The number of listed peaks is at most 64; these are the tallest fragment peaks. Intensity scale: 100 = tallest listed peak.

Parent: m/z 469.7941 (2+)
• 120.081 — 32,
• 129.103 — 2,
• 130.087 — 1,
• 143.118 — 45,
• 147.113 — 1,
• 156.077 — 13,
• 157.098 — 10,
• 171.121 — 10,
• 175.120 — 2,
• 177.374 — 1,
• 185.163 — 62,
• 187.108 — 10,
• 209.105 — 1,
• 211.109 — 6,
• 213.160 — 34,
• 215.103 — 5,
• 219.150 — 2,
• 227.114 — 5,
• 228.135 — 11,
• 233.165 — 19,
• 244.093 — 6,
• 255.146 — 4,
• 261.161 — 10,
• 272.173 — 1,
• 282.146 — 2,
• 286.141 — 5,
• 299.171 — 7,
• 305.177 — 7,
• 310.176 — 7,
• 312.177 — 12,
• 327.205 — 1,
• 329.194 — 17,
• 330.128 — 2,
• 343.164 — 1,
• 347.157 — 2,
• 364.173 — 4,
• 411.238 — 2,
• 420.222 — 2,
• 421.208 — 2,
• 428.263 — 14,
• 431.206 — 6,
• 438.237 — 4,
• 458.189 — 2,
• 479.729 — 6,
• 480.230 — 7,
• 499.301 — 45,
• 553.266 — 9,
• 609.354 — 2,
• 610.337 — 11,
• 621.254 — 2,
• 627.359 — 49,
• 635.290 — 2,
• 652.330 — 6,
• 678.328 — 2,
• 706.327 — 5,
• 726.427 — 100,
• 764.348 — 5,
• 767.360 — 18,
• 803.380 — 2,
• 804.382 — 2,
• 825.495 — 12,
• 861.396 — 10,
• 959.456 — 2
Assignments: 175.120 -> y1; 272.173 -> y2; 329.194 -> y3; 428.263 -> y4; 499.301 -> y5; 627.359 -> y6; 726.427 -> y7; 825.495 -> y8; 213.160 -> b2; 255.146 -> y2-NH3; 411.238 -> y4-NH3; 610.337 -> y6-NH3; 185.163 -> a2; 129.103 -> internal VG-CO; 157.098 -> internal VG; 228.135 -> internal VQ; 299.171 -> internal VQA; 327.205 -> internal VVQ
Suggested sequence: LVVQAVGPR
Certainty: 99%
Other contenders: n/a
Molecular formula: C42H75N13O11
Calculated monoisotopic mass: 937.5709 Da
Backbone bonds with an ion: 8 of 8
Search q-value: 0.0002
Source protein: Hypothetical CobW (BruAb1_1308, Q57CJ1)
Location: 301-309
Neutral mass: 937.574 Da
Stretches of unproven order: none

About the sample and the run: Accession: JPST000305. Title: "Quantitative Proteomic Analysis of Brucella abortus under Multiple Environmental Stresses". Species sampled: Brucella abortus. The sample: strain: 104-M; material: cells. For digestion, trypsin was used. The experiment used Q Exactive as its mass spectrometer.